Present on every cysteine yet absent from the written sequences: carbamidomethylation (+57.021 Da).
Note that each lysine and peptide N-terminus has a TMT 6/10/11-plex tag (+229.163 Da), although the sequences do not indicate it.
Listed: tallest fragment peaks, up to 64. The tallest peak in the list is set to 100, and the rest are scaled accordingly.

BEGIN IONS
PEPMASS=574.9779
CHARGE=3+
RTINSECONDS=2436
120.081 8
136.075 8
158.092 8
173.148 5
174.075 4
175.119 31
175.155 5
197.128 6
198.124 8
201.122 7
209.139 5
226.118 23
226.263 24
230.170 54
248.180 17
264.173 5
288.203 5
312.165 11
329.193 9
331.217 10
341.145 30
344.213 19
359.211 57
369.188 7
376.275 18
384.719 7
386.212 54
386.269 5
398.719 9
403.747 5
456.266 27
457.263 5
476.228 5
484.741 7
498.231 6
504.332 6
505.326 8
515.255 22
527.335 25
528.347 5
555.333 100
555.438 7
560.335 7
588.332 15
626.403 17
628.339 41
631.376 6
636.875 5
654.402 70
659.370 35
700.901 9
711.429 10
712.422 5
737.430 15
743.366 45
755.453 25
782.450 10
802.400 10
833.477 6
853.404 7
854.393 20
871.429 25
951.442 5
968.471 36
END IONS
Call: EPVVTPQDLEGPGR
Certainty: high, 99%
PTMs: only the fixed ones
Calculated monoisotopic mass: 1721.9151 Da
Matched intensity: 73%
From protein: Microtubule-associated protein 1S (MAP1S, Q66K74)
Protein positions: 456-469
Protein's organism: Homo sapiens
Residues whose order the peaks leave open: P12-G13
Labelled peaks: y1-17 at 158.09; y1 at 175.12; internal PV at 197.13; internal PQ-28 at 198.12; internal VT at 201.12; internal PQ at 226.12; cleaved tag at 230.17; y3-17 at 312.17; y3 at 329.19; a1 at 331.22; internal PQD at 341.15; b1 at 359.21; y4-17 at 369.19; y4 at 386.21; b2 at 456.27; y9-17(2+) at 476.23; y9(2+) at 484.74; y5-17 at 498.23; y5 at 515.26; a3 at 527.34; b3 at 555.33; a4 at 626.40; y6 at 628.34; b4 at 654.40; b5-18 at 737.43; y7 at 743.37; b5 at 755.45; y8-18 at 853.40; y8-17 at 854.39; y8 at 871.43; y9-17 at 951.44; y9 at 968.47

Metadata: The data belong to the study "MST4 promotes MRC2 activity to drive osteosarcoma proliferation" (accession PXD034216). The biological source of the sample is Homo sapiens. Sample conditions: strain: SaOS-2; material: osteosarcoma cells; tmt mix: MST4 overexpression and empty vector control, three replicates each. Digest: trypsin. Precursors were fragmented using HCD; instrument: Orbitrap Fusion.